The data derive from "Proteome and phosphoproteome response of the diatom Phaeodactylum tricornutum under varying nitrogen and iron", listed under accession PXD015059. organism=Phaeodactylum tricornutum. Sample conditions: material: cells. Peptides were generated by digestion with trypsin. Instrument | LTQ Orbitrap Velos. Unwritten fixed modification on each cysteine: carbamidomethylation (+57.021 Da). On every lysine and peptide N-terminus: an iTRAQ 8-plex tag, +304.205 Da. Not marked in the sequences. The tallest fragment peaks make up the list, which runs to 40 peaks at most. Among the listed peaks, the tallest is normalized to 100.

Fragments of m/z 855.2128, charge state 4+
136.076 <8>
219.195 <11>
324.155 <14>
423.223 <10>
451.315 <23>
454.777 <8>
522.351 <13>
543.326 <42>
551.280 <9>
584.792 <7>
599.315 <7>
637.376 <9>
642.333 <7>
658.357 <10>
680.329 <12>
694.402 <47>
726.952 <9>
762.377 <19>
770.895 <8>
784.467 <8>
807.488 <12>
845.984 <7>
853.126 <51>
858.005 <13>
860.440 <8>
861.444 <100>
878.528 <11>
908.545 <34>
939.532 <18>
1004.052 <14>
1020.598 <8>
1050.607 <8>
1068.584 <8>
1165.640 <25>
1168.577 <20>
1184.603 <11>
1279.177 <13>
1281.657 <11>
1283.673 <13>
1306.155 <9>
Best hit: M[Oxidation]FYVPPEVQEYFDKAAAIGDAK
Reliability: 99%
Runners-up: none
Modified residues: oxidation on M1
Error: +3.7 ppm
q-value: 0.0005
Protein's organism: Phaeodactylum tricornutum
Observed mass: 3416.822 Da
Stretches of unproven order: M1-F2, P5-E7
Explained peaks: immonium Y 136.076, PPE internal 324.155, VPPE internal 423.223, y1 451.315, y2 522.351, PPEVQ internal 551.280, b2 599.315, y3 637.376, y4 694.402, y9++ 726.952, b3 762.377, y10++ 784.467, y5 807.488, y18+++ 853.126, y11++ 858.005, b4 861.444, y6 878.528, y12++ 939.532, y13++ 1004.052, y8 1020.598, b7 1184.603, y18++ 1279.177, b8 1283.673, b17++ 1306.155